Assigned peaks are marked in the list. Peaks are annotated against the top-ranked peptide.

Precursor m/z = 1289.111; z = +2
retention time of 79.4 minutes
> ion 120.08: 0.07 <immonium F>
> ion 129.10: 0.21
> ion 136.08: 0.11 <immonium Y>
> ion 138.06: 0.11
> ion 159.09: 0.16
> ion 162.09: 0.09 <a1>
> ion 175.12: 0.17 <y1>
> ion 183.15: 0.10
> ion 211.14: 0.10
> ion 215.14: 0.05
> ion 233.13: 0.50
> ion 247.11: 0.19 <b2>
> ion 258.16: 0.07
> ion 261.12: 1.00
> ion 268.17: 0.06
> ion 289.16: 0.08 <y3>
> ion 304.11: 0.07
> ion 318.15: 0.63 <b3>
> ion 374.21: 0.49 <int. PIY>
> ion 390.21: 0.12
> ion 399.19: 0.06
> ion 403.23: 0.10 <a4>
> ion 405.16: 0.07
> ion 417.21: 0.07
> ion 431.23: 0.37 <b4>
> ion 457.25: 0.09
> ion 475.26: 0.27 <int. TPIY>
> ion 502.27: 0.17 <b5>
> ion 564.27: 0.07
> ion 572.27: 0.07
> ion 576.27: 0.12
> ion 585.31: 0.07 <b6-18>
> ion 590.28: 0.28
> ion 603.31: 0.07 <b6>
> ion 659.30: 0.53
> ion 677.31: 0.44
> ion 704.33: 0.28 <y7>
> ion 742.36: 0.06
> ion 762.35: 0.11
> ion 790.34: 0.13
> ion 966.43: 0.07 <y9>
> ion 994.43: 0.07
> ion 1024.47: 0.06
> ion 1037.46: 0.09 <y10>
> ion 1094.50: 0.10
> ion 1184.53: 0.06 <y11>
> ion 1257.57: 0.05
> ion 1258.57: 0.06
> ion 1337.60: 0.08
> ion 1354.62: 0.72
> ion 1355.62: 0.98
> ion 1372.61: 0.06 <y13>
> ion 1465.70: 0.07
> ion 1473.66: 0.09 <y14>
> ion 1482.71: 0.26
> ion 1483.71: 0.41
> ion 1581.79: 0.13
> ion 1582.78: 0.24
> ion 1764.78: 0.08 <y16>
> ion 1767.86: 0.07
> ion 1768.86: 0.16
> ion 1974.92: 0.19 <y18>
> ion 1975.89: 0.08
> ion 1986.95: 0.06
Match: (+26.02)-YGALATPIYQTSTFAFDSAEQGGR
Estimated confidence: strong
Other possibilities: none found
Explained intensity: 31%
Bond coverage: 14 of 23
Protein match: L-methionine gamma-lyase (megL, Q73KL7)
Taxon: Treponema denticola
Observed mass: 2576.207 Da
Residues the ladder does not order: Y1-G2, P7-I8, Y9-Q10, S12-T13, F16-D17, S18-Q21

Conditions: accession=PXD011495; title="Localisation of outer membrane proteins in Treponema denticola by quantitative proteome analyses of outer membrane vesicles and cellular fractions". Organism: Treponema denticola ATCC 35405. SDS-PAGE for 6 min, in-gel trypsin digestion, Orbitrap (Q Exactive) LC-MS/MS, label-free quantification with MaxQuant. The peptides come from proteins digested with trypsin. MS instrument: Q Exactive.